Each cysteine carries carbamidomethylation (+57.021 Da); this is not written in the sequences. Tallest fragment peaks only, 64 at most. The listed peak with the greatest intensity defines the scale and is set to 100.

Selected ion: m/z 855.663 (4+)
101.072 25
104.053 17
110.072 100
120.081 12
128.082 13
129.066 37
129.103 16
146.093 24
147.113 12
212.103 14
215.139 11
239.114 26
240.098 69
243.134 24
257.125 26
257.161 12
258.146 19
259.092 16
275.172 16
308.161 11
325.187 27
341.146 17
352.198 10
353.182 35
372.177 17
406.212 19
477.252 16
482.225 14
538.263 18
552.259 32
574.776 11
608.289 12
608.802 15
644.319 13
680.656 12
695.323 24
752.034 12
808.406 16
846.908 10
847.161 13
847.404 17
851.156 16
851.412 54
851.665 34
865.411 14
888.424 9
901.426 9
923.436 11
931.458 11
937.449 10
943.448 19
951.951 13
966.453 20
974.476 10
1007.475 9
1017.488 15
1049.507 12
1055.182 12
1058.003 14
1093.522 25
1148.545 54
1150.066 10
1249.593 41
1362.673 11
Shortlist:
#1 QQIEELENHLATQANNSHITPQDLSMAMQK	secure, 99%
PTMs: none | Explained intensity: 79% | Backbone bonds with an ion: 20 of 29 | From protein: Nucleoporin p58/p45 (NUP58, Q9BVL2) | Taxon: Homo sapiens | Order not fixed by the main ion series: L6-H9, A14-H18, P21-Q22
Marked peaks:
m/z 101.07: a1
m/z 104.05: M immonium
m/z 110.07: H immonium
m/z 129.10: y1-H2O
m/z 147.11: y1
m/z 215.14: int IT
m/z 239.11: b2-H2O
m/z 240.10: b2-NH3
m/z 243.13: int IE
m/z 257.13: b2
m/z 257.16: y2-H2O
m/z 258.15: y2-NH3
m/z 259.09: int EE
m/z 275.17: y2
m/z 341.15: int PQD
m/z 352.20: b3-H2O
m/z 353.18: b3-NH3
m/z 372.18: int IEE
m/z 406.21: y3
m/z 477.25: y4
m/z 482.23: b4-NH3
m/z 552.26: b9-H2O^2+
m/z 574.78: y10^2+
m/z 608.29: y5
m/z 608.80: b10-H2O^2+
m/z 644.32: b11-H2O^2+
m/z 695.32: y6
m/z 808.41: y7
m/z 851.16: precursor-H2O^4+
m/z 851.41: precursor-NH3^4+
m/z 851.67: precursor-NH3^4+ isotope
m/z 923.44: y8
m/z 931.46: y25^3+
m/z 943.45: y17^2+
m/z 951.95: b17-H2O^2+
m/z 966.45: b8-H2O
m/z 974.48: y26^3+
m/z 1007.48: y18^2+
m/z 1017.49: y27^3+
m/z 1055.18: y28^3+
m/z 1058.00: y19^2+
m/z 1093.52: y20^2+
m/z 1148.55: y10
m/z 1150.07: y21^2+
m/z 1249.59: y11
m/z 1362.67: y12

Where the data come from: The sample was sourced from Homo sapiens. Experimental condition: material: cultured cells; method: SILAC triplex (light, medium, heavy), Q Exactive HCD DDA; mixed cell types: embryonic stem cells, embryonic stem cell-derived MSC, bone marrow-derived MSC; extract: nuclear protein fraction; fraction: 3. The enzyme used for digestion was trypsin. The peptide ions were fragmented by HCD.